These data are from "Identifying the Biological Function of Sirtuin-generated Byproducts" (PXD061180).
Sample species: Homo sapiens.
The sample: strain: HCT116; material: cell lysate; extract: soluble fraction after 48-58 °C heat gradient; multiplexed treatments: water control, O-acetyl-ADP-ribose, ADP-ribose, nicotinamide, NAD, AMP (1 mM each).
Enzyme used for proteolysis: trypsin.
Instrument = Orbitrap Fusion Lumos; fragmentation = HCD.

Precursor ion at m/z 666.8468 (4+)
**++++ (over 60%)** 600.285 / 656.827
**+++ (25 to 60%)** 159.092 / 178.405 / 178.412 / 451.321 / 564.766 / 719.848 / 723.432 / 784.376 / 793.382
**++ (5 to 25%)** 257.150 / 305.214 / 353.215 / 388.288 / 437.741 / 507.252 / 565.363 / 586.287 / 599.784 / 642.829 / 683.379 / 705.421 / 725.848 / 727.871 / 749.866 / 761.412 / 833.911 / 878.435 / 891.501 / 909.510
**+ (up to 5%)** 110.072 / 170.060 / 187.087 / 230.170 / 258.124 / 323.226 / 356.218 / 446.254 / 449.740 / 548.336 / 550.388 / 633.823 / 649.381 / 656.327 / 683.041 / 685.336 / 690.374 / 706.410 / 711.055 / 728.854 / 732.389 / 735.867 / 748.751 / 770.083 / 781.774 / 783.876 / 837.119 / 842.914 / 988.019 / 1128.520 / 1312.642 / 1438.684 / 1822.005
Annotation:
600.29: b8^2
656.83: b9^2
159.09: imm W
784.38: b11-H2O^2
723.43: y4
564.77: b7^2
451.32: y1
793.38: b11^2
565.36: y2
749.87: b10^2
705.42: y4-H2O
833.91: b12-H2O^2
909.51: y5
353.22: y4-H2O^2
878.44: b13^2
305.21: tag ion
761.41: b4
507.25: b6^2
891.50: y5-H2O
1312.64: b9
110.07: imm H
449.74: b5^2
446.25: y5-H2O^2
690.37: b3
258.12: int AW
649.38: y3-NH3
842.91: b12^2
706.41: y4-NH3
548.34: y2-NH3
1128.52: b7
Interpretation: (tmtpro)-QEQAHDDAIWSVAWGTNK(tmtpro)
Certainty: almost certain
Modified residues: a TMTpro tag on the N-terminus and a TMTpro tag on K18 | Formula: C106[13C]14H180N28[15N]4O36 | Theoretical neutral mass: 2663.3589 Da | Intensity explained: 68% | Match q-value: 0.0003 | Protein: Superkiller complex protein 8 (SKIC8, Q9GZS3) | Protein positions: 11-28 | Protein's organism: Homo sapiens | Precursor neutral mass: 2663.358 Da | Residues the ladder does not order: Q1-Q3, G15-T16